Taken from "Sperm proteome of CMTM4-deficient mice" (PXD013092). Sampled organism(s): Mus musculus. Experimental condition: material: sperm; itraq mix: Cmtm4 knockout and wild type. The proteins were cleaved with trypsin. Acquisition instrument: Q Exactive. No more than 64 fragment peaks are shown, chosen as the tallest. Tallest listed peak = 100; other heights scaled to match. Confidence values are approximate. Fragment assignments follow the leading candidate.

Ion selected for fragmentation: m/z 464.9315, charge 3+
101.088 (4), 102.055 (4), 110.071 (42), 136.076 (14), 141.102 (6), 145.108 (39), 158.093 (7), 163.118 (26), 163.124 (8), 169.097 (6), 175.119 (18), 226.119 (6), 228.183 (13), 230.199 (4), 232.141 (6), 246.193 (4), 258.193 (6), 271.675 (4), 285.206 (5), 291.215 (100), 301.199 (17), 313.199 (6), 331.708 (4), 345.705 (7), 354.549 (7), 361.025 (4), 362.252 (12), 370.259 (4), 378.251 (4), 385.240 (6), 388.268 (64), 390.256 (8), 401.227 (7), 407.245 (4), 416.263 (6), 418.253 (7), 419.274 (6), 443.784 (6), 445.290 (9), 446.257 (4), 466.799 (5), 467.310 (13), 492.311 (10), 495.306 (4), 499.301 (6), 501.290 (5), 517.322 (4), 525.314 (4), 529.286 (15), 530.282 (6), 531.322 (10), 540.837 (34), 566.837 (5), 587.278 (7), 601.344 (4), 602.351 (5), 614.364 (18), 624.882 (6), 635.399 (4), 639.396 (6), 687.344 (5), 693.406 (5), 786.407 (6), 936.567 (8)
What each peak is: y1 at 291.215; y2 at 388.268; y3 at 445.290; y4(2+) at 271.675; y5 at 639.396; b3 at 401.227; b4 at 529.286; y2-H2O at 370.259; y4-NH3 at 525.314; a4 at 501.290; intact tag at 145.108
Rank 1: [iTRAQ4plex]-AQGQPQPPGPK[iTRAQ4plex]
Confidence: 0.99
Modified residues: an iTRAQ 4-plex tag on the N-terminus and an iTRAQ 4-plex tag on K11 | Formula: C56[13C]6H101N17[15N]2O17 | Monoisotopic mass: 1391.7765 Da | From protein: Coiled coil domain containing 200 (Ccdc200, A0A1B0GSX1) | Measured neutral mass: 1391.773 Da